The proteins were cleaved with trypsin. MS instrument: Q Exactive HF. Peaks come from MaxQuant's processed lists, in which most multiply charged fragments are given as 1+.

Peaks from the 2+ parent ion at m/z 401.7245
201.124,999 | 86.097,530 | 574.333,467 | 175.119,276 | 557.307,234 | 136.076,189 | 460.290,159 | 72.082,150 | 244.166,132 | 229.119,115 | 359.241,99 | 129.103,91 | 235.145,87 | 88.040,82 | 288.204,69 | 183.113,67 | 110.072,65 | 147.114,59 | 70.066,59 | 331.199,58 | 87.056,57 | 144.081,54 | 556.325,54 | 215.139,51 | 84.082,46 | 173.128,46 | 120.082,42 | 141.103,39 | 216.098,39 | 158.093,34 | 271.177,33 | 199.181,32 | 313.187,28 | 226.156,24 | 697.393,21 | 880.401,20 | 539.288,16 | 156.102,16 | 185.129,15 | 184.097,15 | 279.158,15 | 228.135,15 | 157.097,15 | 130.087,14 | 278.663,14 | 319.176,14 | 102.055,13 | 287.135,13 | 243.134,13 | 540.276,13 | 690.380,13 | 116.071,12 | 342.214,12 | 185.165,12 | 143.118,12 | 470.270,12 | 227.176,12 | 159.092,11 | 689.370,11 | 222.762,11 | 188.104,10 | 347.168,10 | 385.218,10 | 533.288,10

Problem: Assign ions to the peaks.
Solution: y(1) +R (175.119) | y(2) +I (288.204) | y(3) +A (359.241) | y(4) +T (460.290) | y(5) +N (574.333) | b(2) +DL (229.119) | y(1)-NH3 (158.093) | y(2)-NH3 (271.177) | y(3)-NH3 (342.214) | y(5)-H2O (556.325) | y(5)-NH3 (557.307) | y(5)-H2O 2+ (278.663) | y(5)-NH3 2+ (279.158) | a(1) (88.040) | a(2) (201.124) | int(AI) (185.129) | int(NT-CO) (188.104) | int(NT) (216.098) | int(LN) (228.135) | int(NTA) (287.135) | Imm-L/I (86.097) | Imm-N (87.056)

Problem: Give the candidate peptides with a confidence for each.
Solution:
1. DLNTAIR (very high)

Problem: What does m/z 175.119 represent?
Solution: m/z 175.119 is y(1): the last residue (R), charge 1+.

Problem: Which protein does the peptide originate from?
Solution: Aldehyde dehydrogenase (SMACR_08869, A0A8S8ZEQ2), residues 433 to 439.

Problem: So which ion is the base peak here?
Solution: m/z 201.124 is due to a(2), that is, the first 2 residues (DL), charge 1+, minus CO.